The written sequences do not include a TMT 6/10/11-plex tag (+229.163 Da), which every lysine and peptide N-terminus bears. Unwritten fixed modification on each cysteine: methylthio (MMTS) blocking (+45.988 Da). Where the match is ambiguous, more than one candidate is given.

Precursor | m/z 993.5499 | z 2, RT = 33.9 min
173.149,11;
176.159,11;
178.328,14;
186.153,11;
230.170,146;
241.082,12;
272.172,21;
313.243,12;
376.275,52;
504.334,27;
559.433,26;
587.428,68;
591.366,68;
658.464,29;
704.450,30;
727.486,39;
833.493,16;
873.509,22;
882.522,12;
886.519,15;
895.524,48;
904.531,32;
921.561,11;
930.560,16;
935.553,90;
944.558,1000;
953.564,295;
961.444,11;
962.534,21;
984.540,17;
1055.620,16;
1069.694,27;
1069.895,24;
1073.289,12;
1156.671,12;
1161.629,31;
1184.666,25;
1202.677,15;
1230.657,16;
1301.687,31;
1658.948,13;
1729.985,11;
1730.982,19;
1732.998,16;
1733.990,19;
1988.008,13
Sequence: KAS[+79.9663]AQEEISQK (confident, 99%)
PTMs: phosphorylation on S3
Formula: C74[13C]12H148N18[15N]3O29P
Calculated monoisotopic mass: 1985.0803 Da
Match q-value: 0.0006
Protein: Titin (Ttn, A2ASS6)
Location: 34754-34764
Protein's organism: Mus musculus
Observed mass: 1985.085 Da
Residues the ladder does not order: A4-Q5
Annotated peaks:
  230.170 intact tag
  376.275 y1
  504.334 y2
  559.433 a1
  587.428 b1
  591.366 y3
  658.464 b2
  704.450 y4
  727.486 b3-H3PO4
  833.493 y5
  944.558 p-H3PO4^2
  962.534 y6
  984.540 p-H2O^2
  1055.620 b6-H3PO4
  1161.629 y8
  1184.666 b7-H3PO4
  1230.657 y9-H3PO4
  1301.687 y10-H3PO4

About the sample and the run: The sample analysed here came from Mus musculus. Experimental condition: strain: C57BL/6J; material: quadriceps muscle; extract: TiO2 phosphopeptide enrichment (acetyl-lysine flow-through); sex: male; mixed groups: young, aged, aged + Corylin, pooled reference. The proteins had been digested by trypsin. MS used: Orbitrap Fusion Lumos.